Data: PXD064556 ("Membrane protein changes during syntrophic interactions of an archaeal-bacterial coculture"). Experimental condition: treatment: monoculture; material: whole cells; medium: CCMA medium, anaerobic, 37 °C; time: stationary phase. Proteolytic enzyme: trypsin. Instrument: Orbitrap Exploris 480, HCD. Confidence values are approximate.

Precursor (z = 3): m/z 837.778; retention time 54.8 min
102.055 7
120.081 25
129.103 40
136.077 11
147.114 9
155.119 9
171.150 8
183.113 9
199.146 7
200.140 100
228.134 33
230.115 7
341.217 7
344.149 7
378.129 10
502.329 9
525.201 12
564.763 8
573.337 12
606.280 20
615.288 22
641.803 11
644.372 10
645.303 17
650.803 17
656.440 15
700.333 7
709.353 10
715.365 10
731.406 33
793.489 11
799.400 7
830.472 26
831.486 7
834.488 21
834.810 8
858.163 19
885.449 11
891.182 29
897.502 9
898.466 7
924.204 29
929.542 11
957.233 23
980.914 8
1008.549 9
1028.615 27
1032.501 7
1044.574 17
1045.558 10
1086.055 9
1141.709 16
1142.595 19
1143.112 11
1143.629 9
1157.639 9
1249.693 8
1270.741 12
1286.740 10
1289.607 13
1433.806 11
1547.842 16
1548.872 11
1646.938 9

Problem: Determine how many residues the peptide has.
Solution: Its length is 21 residues.

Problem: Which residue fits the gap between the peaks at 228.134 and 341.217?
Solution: Measured gap 113.083 versus residue mass 113.084: a match to leucine or isoleucine (L/I).

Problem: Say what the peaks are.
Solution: [(147.114, "y1 +K"), (502.329, "y4 +NLK"), (1028.615, "y9"), (1141.709, "y10 +L"), (1270.741, "y11 +E"), (1433.806, "y12 +Y"), (1547.842, "y13 +N"), (1646.938, "y14 +V"), (897.502, "y15^2 +F"), (1086.055, "y18^2 +DDF"), (1142.595, "y19^2 +L"), (228.134, "b2 +NI"), (341.217, "b3 +L"), (129.103, "y1-H2O"), (700.333, "b6-H2O"), (200.140, "a2"), (344.149, "internal LDD"), (378.129, "internal DDF"), (525.201, "internal DDFF"), (102.055, "Imm-E"), (120.081, "Imm-F"), (136.077, "Imm-Y")]

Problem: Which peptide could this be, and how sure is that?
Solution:
* NILDDFFVNYELAENIVNLKK [99%]

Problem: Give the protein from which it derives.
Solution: KEOPS complex subunit Pcc1 (MMP0662, Q6LZG6, Methanococcus maripaludis), residues 56 to 76.

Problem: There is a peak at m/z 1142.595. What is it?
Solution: m/z: 1142.595 | Ion: y19^2 | Description: the last 19 residues (LDDFFVNYELAENIVNLKK), charge 2+